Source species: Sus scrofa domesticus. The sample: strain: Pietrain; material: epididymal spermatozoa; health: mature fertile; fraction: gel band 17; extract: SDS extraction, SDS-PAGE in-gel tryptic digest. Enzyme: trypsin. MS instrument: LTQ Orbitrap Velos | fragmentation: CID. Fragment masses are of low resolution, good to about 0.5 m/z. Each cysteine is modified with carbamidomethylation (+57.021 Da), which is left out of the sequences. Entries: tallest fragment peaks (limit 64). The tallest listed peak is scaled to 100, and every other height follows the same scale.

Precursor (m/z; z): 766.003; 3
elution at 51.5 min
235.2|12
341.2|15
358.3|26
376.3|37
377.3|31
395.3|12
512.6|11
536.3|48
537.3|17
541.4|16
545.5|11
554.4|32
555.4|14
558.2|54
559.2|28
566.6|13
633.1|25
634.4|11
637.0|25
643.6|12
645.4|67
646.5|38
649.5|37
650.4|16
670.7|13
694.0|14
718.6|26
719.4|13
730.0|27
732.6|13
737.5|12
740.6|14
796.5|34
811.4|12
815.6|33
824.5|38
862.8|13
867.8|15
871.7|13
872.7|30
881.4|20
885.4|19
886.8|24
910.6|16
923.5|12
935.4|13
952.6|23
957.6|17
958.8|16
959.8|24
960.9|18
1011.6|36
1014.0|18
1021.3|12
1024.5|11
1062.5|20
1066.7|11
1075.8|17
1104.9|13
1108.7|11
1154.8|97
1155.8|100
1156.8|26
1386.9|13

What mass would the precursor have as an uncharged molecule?
From (m/z − 1.00728) × 3 we get 2294.987 Da.

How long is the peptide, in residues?
19 residues in total.

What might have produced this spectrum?
HPSAPSCWTTCTNFLCTQK (0.99)

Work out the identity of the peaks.
235.2 (b2), 358.3 (y3-H2O), 376.3 (y3), 536.3 (y4), 537.3 (y4 M+1), 554.4 (b10-H2O++), 634.4 (b11-H2O++), 637.0 (y10++), 643.6 (b11++), 649.5 (y5), 650.4 (y5 M+1), 694.0 (b12++), 737.5 (b7), 796.5 (y6), 815.6 (b14-H2O++), 824.5 (b14++), 910.6 (y7), 923.5 (b8), 1011.6 (y8), 1024.5 (b9), 1066.7 (b18-H2O++), 1075.8 (b18++)

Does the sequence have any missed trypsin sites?
Zero missed sites.